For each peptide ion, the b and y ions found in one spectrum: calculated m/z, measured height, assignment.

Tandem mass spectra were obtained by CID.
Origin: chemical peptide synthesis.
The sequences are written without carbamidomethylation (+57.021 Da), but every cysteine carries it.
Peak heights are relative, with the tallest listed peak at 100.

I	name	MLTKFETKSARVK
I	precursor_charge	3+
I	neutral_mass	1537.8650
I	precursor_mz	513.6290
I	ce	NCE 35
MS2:
245.13 ; intensité 4 <b2>
246.18 ; intensité 1 <y2>
280.68 ; intensité 2 <y5²⁺>
344.73 ; intensité 3 <y6²⁺>
346.18 ; intensité 2 <b3>
395.25 ; intensité 42 <y7²⁺>
402.28 ; intensité 1 <y3>
426.22 ; intensité 5 <b7²⁺>
459.77 ; intensité 2 <y8²⁺>
473.32 ; intensité 6 <y4>
474.27 ; intensité 2 <b4>
490.27 ; intensité 3 <b8²⁺>
533.78 ; intensité 10 <b9²⁺>
560.35 ; intensité 24 <y5>
597.35 ; intensité 10 <y10²⁺>
621.34 ; intensité 2 <b5>
647.88 ; intensité 100 <y11²⁺>
688.45 ; intensité 3 <y6>
696.89 ; intensité 5 <b12²⁺>
704.42 ; intensité 30 <y12²⁺>
750.39 ; intensité 14 <b6>
789.49 ; intensité 1 <y7>
851.43 ; intensité 2 <b7>
1065.61 ; intensité 1 <y9>

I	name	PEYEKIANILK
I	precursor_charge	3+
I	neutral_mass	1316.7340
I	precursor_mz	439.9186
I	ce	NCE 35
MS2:
147.11 ; intensité 10 <y1>
227.10 ; intensité 19 <b2>
244.17 ; intensité 2 <y4²⁺>
260.20 ; intensité 6 <y2>
279.68 ; intensité 1 <y5²⁺>
324.16 ; intensité 3 <b5²⁺>
336.23 ; intensité 20 <y6²⁺>
373.28 ; intensité 5 <y3>
380.70 ; intensité 18 <b6²⁺>
390.17 ; intensité 9 <b3>
400.27 ; intensité 10 <y7²⁺>
416.22 ; intensité 6 <b7²⁺>
464.79 ; intensité 12 <y8²⁺>
473.24 ; intensité 4 <b8²⁺>
487.32 ; intensité 15 <y4>
519.21 ; intensité 16 <b4>
529.78 ; intensité 17 <b9²⁺>
546.33 ; intensité 100 <y9²⁺>
558.36 ; intensité 60 <y5>
586.32 ; intensité 11 <b10²⁺>
610.85 ; intensité 44 <y10²⁺>
647.30 ; intensité 20 <b5>
671.45 ; intensité 19 <y6>
760.39 ; intensité 2 <b6>
799.54 ; intensité 4 <y7>
928.58 ; intensité 2 <y8>
945.47 ; intensité 3 <b8>
1058.55 ; intensité 3 <b9>

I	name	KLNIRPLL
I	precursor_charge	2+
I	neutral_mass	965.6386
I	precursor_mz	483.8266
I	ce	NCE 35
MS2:
242.19 ; intensité 8 <b2>
342.24 ; intensité 1 <y3>
356.23 ; intensité 3 <b3>
419.78 ; intensité 1 <y7²⁺>
469.31 ; intensité 20 <b4>
498.34 ; intensité 100 <y4>
611.42 ; intensité 21 <y5>
725.47 ; intensité 97 <y6>
838.55 ; intensité 71 <y7>

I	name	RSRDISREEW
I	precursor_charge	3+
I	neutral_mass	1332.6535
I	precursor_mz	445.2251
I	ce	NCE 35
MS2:
200.62 ; intensité 8 <b3²⁺>
205.10 ; intensité 12 <y1>
244.14 ; intensité 5 <b2>
258.14 ; intensité 30 <b4²⁺>
314.68 ; intensité 3 <b5²⁺>
334.14 ; intensité 16 <y2>
353.66 ; intensité 3 <y5²⁺>
358.20 ; intensité 5 <b6²⁺>
400.24 ; intensité 6 <b3>
410.20 ; intensité 11 <y6²⁺>
436.25 ; intensité 100 <b7²⁺>
463.18 ; intensité 9 <y3>
500.77 ; intensité 6 <b8²⁺>
515.27 ; intensité 2 <b4>
545.77 ; intensité 39 <y8²⁺>
565.29 ; intensité 17 <b9²⁺>
589.28 ; intensité 6 <y9²⁺>
619.28 ; intensité 3 <y4>
628.35 ; intensité 3 <b5>
706.32 ; intensité 3 <y5>
819.40 ; intensité 8 <y6>

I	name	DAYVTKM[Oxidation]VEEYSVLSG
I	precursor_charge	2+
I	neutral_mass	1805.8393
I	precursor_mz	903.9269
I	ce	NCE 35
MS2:
276.16 ; intensité 1 <y3>
350.13 ; intensité 1 <b3>
449.20 ; intensité 2 <b4>
462.26 ; intensité 4 <y5>
462.73 ; intensité 1 <b8²⁺>
550.25 ; intensité 2 <b5>
591.77 ; intensité 8 <b10²⁺>
625.32 ; intensité 4 <y6>
673.30 ; intensité 10 <b11²⁺>
679.83 ; intensité 1 <y12²⁺>
716.82 ; intensité 11 <b12²⁺>
729.36 ; intensité 1 <y13²⁺>
754.36 ; intensité 4 <y7>
766.35 ; intensité 18 <b13²⁺>
810.89 ; intensité 2 <y14²⁺>
822.89 ; intensité 73 <b14²⁺>
825.38 ; intensité 4 <b7>
846.41 ; intensité 2 <y15²⁺>
866.41 ; intensité 100 <b15²⁺>
883.40 ; intensité 9 <y8>
924.45 ; intensité 5 <b8>
1053.49 ; intensité 6 <b9>
1182.53 ; intensité 10 <b10>
1345.60 ; intensité 11 <b11>
1432.63 ; intensité 2 <b12>
1531.70 ; intensité 8 <b13>

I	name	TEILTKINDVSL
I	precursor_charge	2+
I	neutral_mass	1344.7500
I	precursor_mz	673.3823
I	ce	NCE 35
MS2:
219.13 ; intensité 38 <y2>
231.10 ; intensité 23 <b2>
318.20 ; intensité 6 <y3>
343.71 ; intensité 4 <b6²⁺>
344.18 ; intensité 27 <b3>
433.23 ; intensité 6 <y4>
445.25 ; intensité 2 <y8²⁺>
457.27 ; intensité 17 <b4>
501.80 ; intensité 8 <y9²⁺>
514.78 ; intensité 21 <b9²⁺>
547.27 ; intensité 13 <y5>
558.31 ; intensité 40 <b5>
564.32 ; intensité 28 <b10²⁺>
607.83 ; intensité 78 <b11²⁺>
622.86 ; intensité 1 <y11²⁺>
660.36 ; intensité 9 <y6>
686.41 ; intensité 5 <b6>
788.45 ; intensité 17 <y7>
799.49 ; intensité 26 <b7>
889.50 ; intensité 38 <y8>
913.54 ; intensité 19 <b8>
1002.58 ; intensité 29 <y9>
1028.56 ; intensité 19 <b9>
1115.67 ; intensité 22 <y10>
1127.63 ; intensité 100 <b10>
1214.66 ; intensité 3 <b11>

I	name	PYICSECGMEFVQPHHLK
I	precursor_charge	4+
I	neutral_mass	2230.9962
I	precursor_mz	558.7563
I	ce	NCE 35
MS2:
199.13 ; intensité 5 <y3²⁺>
261.12 ; intensité 2 <b2>
267.66 ; intensité 2 <y4²⁺>
316.19 ; intensité 1 <y5²⁺>
374.21 ; intensité 5 <b3>
378.87 ; intensité 1 <y9³⁺>
380.22 ; intensité 1 <y6²⁺>
397.26 ; intensité 2 <y3>
422.55 ; intensité 6 <y10³⁺>
429.75 ; intensité 6 <y7²⁺>
441.56 ; intensité 13 <y11³⁺>
494.90 ; intensité 45 <y12³⁺>
503.29 ; intensité 21 <y8²⁺>
534.24 ; intensité 25 <b4>
537.92 ; intensité 9 <y13³⁺>
567.81 ; intensité 27 <y9²⁺>
620.27 ; intensité 2 <y15³⁺>
621.27 ; intensité 6 <b5>
631.37 ; intensité 8 <y5>
633.33 ; intensité 14 <y10²⁺>
658.28 ; intensité 3 <b16³⁺>
661.84 ; intensité 39 <y11²⁺>
695.97 ; intensité 4 <b17³⁺>
712.32 ; intensité 1 <y17³⁺>
741.85 ; intensité 100 <y12²⁺>
750.31 ; intensité 13 <b6>
759.43 ; intensité 1 <y6>
806.37 ; intensité 4 <y13²⁺>
849.89 ; intensité 3 <y14²⁺>
858.49 ; intensité 1 <y7>
910.34 ; intensité 3 <b7>
967.36 ; intensité 8 <b8>

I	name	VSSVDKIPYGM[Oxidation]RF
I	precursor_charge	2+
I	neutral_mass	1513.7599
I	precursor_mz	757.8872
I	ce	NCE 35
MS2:
322.19 ; intensité 1 <y2>
373.21 ; intensité 1 <b4>
488.24 ; intensité 9 <b5>
514.27 ; intensité 3 <y8²⁺>
526.24 ; intensité 3 <y4>
571.79 ; intensité 3 <y9²⁺>
616.33 ; intensité 11 <b6>
621.32 ; intensité 3 <y10²⁺>
664.84 ; intensité 4 <y11²⁺>
675.35 ; intensité 9 <b12²⁺>
689.31 ; intensité 3 <y5>
708.35 ; intensité 8 <y12²⁺>
729.41 ; intensité 62 <b7>
786.36 ; intensité 100 <y6>
899.44 ; intensité 23 <y7>
989.53 ; intensité 2 <b9>
1027.54 ; intensité 12 <y8>
1142.57 ; intensité 6 <y9>